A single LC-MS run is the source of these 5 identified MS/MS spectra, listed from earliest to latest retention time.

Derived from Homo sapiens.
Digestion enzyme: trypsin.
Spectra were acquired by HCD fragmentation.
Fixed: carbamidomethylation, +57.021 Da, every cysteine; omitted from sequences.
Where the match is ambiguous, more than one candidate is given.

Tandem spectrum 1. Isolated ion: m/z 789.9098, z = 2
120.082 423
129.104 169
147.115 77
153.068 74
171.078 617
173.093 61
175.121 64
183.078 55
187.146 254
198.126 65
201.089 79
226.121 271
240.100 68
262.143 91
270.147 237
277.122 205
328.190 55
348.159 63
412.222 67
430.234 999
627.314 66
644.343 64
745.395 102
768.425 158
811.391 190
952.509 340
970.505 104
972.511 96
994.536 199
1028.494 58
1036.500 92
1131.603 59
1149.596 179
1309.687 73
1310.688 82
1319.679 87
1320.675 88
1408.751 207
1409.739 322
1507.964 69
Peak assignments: 147.115 is y1 +K, 262.143 is y2 +D, 430.234 is y4 +PA, 768.425 is y7 +PQL, 952.509 is y9 +PS, 1309.687 is y12 +VEE, 1408.751 is y13 +V, 171.078 is b1 +[Acetyl]-Q, 270.147 is b2 +V, 627.314 is b5 +VEE, 811.391 is b7 +PS, 1036.500 is b9 +PQ, 1149.596 is b10 +L, 129.104 is y1-H2O, 412.222 is y4-H2O, 198.126 is internal PQ-CO, 226.121 is internal PQ, 328.190 is internal VVE, 1310.688 is y12 13C
Best candidate: [Acetyl]-QVVEEPSPQLPADK
Conf.: near certain
Formula: C69H111N17O25 | Monoisotopic mass: 1577.7937 Da | Organism: Homo sapiens | Precursor neutral mass: 1577.805 Da

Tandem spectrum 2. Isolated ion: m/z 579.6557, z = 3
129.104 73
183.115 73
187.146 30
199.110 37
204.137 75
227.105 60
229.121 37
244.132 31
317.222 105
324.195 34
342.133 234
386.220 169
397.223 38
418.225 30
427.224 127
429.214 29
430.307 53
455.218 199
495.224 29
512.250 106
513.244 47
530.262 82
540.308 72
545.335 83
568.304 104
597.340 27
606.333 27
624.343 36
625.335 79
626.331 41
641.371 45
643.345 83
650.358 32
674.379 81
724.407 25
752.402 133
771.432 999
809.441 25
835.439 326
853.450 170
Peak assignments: 204.137 is y2 +GK, 317.222 is y3 +L, 430.307 is y4 +I, 545.335 is y5 +D, 674.379 is y6 +E, 771.432 is y7 +P, 386.220 is y7^2, 324.195 is b3 +[Gln->pyro-Glu]-QVI, 624.343 is b6 +DKG, 752.402 is b7 +Q, 853.450 is b8 +T, 427.224 is b8^2, 129.104 is y1-H2O, 606.333 is b6-H2O, 835.439 is b8-H2O, 418.225 is b8-H2O^2, 183.115 is a2, 724.407 is a7, 199.110 is internal PE-CO, 227.105 is internal PE, 229.121 is internal ID, 244.132 is internal DK, 342.133 is internal PED, 429.214 is internal DKGQ, 455.218 is internal IPED, 568.304 is internal PEDIL
Best candidate: [Gln->pyro-Glu]-QVIDKGQTIPEDILGK
Conf.: near certain
Formula: C77H129N19O26 | Monoisotopic mass: 1735.9356 Da | Organism: Homo sapiens | Precursor neutral mass: 1735.945 Da

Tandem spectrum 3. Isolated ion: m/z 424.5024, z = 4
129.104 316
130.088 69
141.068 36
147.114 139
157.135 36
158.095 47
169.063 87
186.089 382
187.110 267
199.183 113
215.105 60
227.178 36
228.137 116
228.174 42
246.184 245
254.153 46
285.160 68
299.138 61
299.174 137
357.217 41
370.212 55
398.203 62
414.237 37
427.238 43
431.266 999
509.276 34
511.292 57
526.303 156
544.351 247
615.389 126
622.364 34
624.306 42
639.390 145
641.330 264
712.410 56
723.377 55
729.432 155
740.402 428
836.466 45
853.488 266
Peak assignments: 147.114 is y1 +K, 246.184 is y2 +V, 431.266 is y4 +GQ, 544.351 is y5 +L, 615.389 is y6 +A, 729.432 is y7 +N, 215.105 is b2 +DV, 641.330 is b6, 740.402 is b7 +V, 853.488 is b8 +L, 129.104 is y1-H2O, 130.088 is y1-NH3, 228.174 is y2-H2O, 357.217 is y3-NH3, 414.237 is y4-NH3, 712.410 is y7-NH3, 509.276 is b5-H2O, 624.306 is b6-NH3, 723.377 is b7-NH3, 836.466 is b8-NH3, 187.110 is a2, 158.095 is internal NA-CO, 186.089 is internal NA, 199.183 is internal LI-CO, 227.178 is internal LI, 228.137 is internal IN, 285.160 is internal GQV, 299.138 is internal PSN, 299.174 is internal INA, 370.212 is internal ALGQ, 427.238 is internal KPSN, 511.292 is internal PSNVL
Best candidate: DVKPSNVLINALGQVK
Conf.: near certain
Formula: C75H131N21O23 | Monoisotopic mass: 1693.9727 Da | Organism: Homo sapiens | Precursor neutral mass: 1693.980 Da

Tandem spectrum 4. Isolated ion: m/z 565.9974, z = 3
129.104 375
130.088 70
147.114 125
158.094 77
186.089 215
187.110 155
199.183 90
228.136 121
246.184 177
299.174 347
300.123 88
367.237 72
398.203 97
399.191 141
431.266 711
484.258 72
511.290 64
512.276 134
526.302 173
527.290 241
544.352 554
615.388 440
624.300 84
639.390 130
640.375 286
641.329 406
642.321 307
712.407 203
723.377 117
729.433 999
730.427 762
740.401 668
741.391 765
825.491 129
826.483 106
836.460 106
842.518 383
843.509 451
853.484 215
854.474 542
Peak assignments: 147.114 is y1 +K, 246.184 is y2 +V, 431.266 is y4 +GQ, 544.352 is y5 +L, 615.388 is y6 +A, 729.433 is y7 +N, 842.518 is y8 +I, 527.290 is b5, 642.321 is b6 +N[Deamidated], 741.391 is b7 +V, 854.474 is b8 +L, 129.104 is y1-H2O, 130.088 is y1-NH3, 712.407 is y7-NH3, 825.491 is y8-NH3, 624.300 is b6-H2O, 723.377 is b7-H2O, 836.460 is b8-H2O, 187.110 is a2, 158.094 is internal NA-CO, 186.089 is internal NA, 228.136 is internal IN, 299.174 is internal INA, 300.123 is internal PSN[Deamidated], 399.191 is internal PSN[Deamidated]V, 512.276 is internal PSN[Deamidated]VL
Best candidate: DVKPSN[Deamidated]VLINALGQVK
Conf.: very likely
Alternative assignments: DVKPSNVLIN[Deamidated]ALGQVK (long shot)
Localization is not certain.
Formula: C75H130N20O24 | Monoisotopic mass: 1694.9567 Da | Organism: Homo sapiens | Precursor neutral mass: 1694.970 Da

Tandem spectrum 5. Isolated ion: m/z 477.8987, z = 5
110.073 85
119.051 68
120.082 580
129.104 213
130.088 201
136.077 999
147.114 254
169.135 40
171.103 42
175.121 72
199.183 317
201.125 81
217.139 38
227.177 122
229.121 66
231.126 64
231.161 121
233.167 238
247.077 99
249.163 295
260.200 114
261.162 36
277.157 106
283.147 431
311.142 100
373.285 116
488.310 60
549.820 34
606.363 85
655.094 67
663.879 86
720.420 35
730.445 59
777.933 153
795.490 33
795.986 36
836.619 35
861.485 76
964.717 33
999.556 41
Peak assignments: 147.114 is y1 +K, 260.200 is y2 +I, 373.285 is y3 +I, 488.310 is y4 +D, 730.445 is y6 +EI, 861.485 is y7 +M, 277.157 is b2 +IY, 129.104 is y1-H2O, 130.088 is y1-NH3, 249.163 is a2, 199.183 is internal LL-CO, 201.125 is internal ID-CO, 227.177 is internal LL, 229.121 is internal ID, 233.167 is internal FL-CO, 261.162 is internal FL, 283.147 is internal YF-CO, 311.142 is internal YF, 110.073 is immonium H, 120.082 is immonium F, 136.077 is immonium Y
Best candidate: IYFLLVRIKIKHMEIDIIK
Conf.: very likely
Formula: C115H193N27O25S | Monoisotopic mass: 2384.4382 Da | Organism: Homo sapiens | Precursor neutral mass: 2384.457 Da